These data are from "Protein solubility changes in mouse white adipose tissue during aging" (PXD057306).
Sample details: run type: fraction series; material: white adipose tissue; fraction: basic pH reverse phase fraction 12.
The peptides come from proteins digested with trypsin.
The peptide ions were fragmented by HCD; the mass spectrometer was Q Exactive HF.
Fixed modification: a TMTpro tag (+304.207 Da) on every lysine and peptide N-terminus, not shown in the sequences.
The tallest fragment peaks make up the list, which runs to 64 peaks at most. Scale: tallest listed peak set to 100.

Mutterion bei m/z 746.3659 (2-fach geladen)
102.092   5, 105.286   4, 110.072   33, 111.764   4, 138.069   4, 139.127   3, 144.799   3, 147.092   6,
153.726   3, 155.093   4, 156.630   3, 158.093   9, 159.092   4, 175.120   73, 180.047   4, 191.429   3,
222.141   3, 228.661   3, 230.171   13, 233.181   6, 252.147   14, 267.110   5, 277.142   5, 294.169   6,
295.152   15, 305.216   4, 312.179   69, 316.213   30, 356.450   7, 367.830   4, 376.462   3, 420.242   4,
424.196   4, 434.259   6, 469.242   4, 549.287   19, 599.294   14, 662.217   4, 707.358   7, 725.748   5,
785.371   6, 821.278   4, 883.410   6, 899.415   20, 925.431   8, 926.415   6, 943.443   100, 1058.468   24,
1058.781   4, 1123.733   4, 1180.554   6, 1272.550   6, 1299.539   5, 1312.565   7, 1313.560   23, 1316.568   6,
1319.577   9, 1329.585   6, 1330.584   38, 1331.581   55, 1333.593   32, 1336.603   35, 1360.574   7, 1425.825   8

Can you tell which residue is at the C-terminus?
R, that is, arginine.

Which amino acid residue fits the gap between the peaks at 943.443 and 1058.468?
The separation is 115.025, consistent with aspartate (D) at residue mass 115.027.

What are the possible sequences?
EDGTWGTEHR
Assignment confidence: 99%

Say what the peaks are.
110.072 -> Imm-H; 158.093 -> y1-NH3; 159.092 -> Imm-W; 175.120 -> y1; 267.110 -> int(EH); 294.169 -> y2-H2O; 295.152 -> y2-NH3; 305.216 -> whole tag; 312.179 -> y2; 424.196 -> y3-NH3; 434.259 -> b1; 549.287 -> b2; 599.294 -> y5; 707.358 -> b4; 785.371 -> y6; 925.431 -> y8-H2O; 926.415 -> y8-NH3; 943.443 -> y8; 1058.468 -> y9; 1180.554 -> b8

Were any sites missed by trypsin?
None were missed.

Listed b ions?
b1, b2, b4 and b8.

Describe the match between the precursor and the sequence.
That is an error of +6.6 ppm, since the calculated m/z is 746.3610.

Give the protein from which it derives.
Galectin-1 (Lgals1, P16045), residues 65 to 74.